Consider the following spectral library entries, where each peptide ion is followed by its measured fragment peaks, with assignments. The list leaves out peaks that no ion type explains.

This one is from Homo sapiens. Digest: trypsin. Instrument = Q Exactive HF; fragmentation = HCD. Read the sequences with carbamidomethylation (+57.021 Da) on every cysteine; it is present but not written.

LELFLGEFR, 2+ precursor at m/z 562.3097
84.045 [6] = immonium E-H2O
86.097 [100] = immonium L/I
102.055 [6] = immonium E
120.081 [49] = immonium F
175.119 [9] = y1
215.138 [14] = a2
233.165 [7] = internal LF-CO
243.134 [20] = b2
261.160 [4] = internal LF
322.188 [4] = y2
356.216 [3] = b3
508.252 [11] = y4
621.333 [12] = y5
768.404 [11] = y6
881.486 [11] = y7
1010.534 [3] = y8
Estimated confidence: firm